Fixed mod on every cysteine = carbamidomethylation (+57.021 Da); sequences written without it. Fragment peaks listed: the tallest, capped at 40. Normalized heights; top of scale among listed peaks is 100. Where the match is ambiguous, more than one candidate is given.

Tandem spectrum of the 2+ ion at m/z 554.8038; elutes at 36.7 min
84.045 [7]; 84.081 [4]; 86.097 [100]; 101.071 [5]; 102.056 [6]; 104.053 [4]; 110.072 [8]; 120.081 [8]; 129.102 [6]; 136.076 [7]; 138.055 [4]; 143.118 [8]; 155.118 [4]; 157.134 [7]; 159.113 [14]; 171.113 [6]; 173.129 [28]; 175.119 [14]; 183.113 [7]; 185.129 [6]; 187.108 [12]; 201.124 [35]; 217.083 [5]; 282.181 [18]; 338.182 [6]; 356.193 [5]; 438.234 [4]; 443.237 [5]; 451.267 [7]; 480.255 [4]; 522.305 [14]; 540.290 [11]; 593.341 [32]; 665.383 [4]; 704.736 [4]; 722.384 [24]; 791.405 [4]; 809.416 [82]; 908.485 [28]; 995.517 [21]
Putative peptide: LSVSEAALYR (0.99)
PTMs: none
Elemental formula: C49H81N13O16
Intensity explained: 84%
Bonds covered: 9 of 9
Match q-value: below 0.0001
Source protein: Nucleoid occlusion factor SlmA (slmA, Q0KF59)
Species: Cupriavidus necator
Stretches of unproven order: none
Labelled peaks:
imm. E-H2O: 84.045
imm. L/I: 86.097
imm. E: 102.056
imm. Y: 136.076
AL-CO internal: 157.134
SV-CO internal: 159.113
a2: 173.129
y1: 175.119
b2-H2O: 183.113
AL internal: 185.129
SV internal: 187.108
b2: 201.124
SE internal: 217.083
b3-H2O: 282.181
y2: 338.182
y3: 451.267
y4: 522.305
y5: 593.341
y6: 722.384
y7-H2O: 791.405
y7: 809.416
y8: 908.485
y9: 995.517

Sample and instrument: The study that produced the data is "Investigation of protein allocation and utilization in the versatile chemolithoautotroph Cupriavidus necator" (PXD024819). This sample is of Cupriavidus necator H16 origin. The digest was prepared with trypsin. The instrument was Q Exactive HF, and the fragmentation method was HCD.